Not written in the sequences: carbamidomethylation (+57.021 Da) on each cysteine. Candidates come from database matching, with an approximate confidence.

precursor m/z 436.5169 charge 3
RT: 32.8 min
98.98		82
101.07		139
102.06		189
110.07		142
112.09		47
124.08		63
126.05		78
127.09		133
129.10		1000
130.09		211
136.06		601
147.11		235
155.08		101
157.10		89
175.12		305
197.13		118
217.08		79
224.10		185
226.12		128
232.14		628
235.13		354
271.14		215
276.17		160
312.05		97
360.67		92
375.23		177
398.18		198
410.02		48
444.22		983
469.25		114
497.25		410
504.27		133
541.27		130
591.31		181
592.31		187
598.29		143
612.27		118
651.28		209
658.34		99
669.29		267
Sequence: RGDS[+79.9663]VDGPPDGR
Est. probability: 99%
Alternative assignments: n/a
Formula: C48H79N18O23P | Monoisotopic mass: 1306.5303 Da | Error: -1.1 ppm | Share of listed intensity explained: 39% | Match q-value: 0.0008 | Species: Macaca mulatta | Observed mass: 1306.529 Da
What each peak is:
98.98		82 ?
101.07		139 ?
102.06		189 ?
110.07		142 ?
112.09		47 imm. R-NH3
124.08		63 ?
126.05		78 ?
127.09		133 ?
129.10		1000 ?
130.09		211 ?
136.06		601 ?
147.11		235 ?
155.08		101 ?
157.10		89 ?
175.12		305 y1
197.13		118 ?
217.08		79 ?
224.10		185 ?
226.12		128 ?
232.14		628 y2
235.13		354 ?
271.14		215 y5++
276.17		160 ?
312.05		97 ?
360.67		92 ?
375.23		177 ?
398.18		198 b4-H3PO4
410.02		48 ?
444.22		983 y4
469.25		114 ?
497.25		410 b5-H3PO4
504.27		133 ?
541.27		130 y5
591.31		181 ?
592.31		187 ?
598.29		143 y6
612.27		118 b6-H3PO4
651.28		209 ?
658.34		99 ?
669.29		267 b7-H3PO4

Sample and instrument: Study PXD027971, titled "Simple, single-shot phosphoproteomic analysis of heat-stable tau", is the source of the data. The study covers Macaca mulatta and Rattus norvegicus. Sample conditions: material: dorsolateral prefrontal cortex; time: 7 years of age; age group: young; extract: heat-stable fraction, TiO2 phosphopeptide enrichment. The proteins were cleaved with trypsin. For these measurements the instrument was Q Exactive.